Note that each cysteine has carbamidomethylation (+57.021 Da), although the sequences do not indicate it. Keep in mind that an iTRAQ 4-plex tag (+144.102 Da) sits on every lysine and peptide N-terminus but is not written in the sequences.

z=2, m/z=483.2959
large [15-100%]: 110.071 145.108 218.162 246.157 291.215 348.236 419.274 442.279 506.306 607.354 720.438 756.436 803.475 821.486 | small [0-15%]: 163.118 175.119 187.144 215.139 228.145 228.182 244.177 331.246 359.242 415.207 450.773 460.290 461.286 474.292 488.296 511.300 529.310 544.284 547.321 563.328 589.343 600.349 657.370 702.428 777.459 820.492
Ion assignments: 291.215 (y1 +K) | 348.236 (y2 +G) | 419.274 (y3 +A) | 506.306 (y4 +S) | 607.354 (y5 +T) | 720.438 (y6 +L) | 246.157 (b1 +T) | 359.242 (b2 +L) | 460.290 (b3 +T) | 547.321 (b4 +S) | 488.296 (y4-H2O) | 589.343 (y5-H2O) | 702.428 (y6-H2O) | 442.279 (b3-H2O) | 529.310 (b4-H2O) | 600.349 (b5-H2O) | 657.370 (b6-H2O) | 218.162 (a1) | 331.246 (a2) | 474.292 (p-H2O++) | 187.144 (int LT-CO) | 215.139 (int LT) | 145.108 (cleaved tag)
Ranking:
* TLTSAGK (99%)
Modifications: only the fixed ones; Calculated monoisotopic mass: 964.5797 Da; Precursor mass error: -2.5 ppm; Explained intensity: 72%; Backbone bonds with an ion: 6 of 6

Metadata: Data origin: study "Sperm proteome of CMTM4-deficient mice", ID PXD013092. Sample source (organism): Mus musculus. Conditions of this sample: material: sperm; itraq mix: Cmtm4 knockout and wild type. Proteolysis was carried out with trypsin. Acquired on Q Exactive.